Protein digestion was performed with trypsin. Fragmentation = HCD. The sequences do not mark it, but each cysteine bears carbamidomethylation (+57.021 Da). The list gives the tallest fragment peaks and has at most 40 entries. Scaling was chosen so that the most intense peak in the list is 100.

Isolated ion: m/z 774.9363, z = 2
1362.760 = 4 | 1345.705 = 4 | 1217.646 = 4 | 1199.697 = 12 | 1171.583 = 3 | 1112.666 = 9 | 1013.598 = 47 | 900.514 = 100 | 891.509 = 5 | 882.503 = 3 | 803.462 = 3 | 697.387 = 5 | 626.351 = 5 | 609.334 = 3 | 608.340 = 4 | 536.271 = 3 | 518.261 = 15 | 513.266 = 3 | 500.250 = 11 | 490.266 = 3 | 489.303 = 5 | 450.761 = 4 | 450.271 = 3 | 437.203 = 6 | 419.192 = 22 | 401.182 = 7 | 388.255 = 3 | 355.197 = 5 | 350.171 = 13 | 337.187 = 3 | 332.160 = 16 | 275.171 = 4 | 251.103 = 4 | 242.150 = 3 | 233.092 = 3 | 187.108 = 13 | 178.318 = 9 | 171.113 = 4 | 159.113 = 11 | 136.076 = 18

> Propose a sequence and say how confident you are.
SVYSVLPSNLTLAGK
Confidence in the match: 99%
Competing matches: none

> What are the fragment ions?
136.076 is imm(Y), 159.113 is a2, 187.108 is b2, 233.092 is int. YS-H2O, 242.150 is int. LAG, 251.103 is int. YS, 275.171 is y3, 332.160 is b3-H2O, 350.171 is b3, 388.255 is y4, 419.192 is b4-H2O, 437.203 is b4, 450.761 is y9++, 489.303 is y5, 513.266 is int. PSNLT, 518.261 is b5-H2O, 536.271 is b5, 626.351 is int. PSNLTL, 803.462 is y8, 882.503 is y9-H2O, 900.514 is y9, 1013.598 is y10, 1112.666 is y11, 1199.697 is y12, 1362.760 is y13

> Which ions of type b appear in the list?
b2, b3, b4 and b5.

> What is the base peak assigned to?
The peak at m/z 900.514 belongs to y9, i.e. the last 9 residues (PSNLTLAGK), charge 1+.

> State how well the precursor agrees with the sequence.
Calc. m/z 774.9352, error +1.4 ppm.

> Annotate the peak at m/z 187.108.
That peak, m/z 187.108, is b2: the first 2 residues (SV), charge 1+.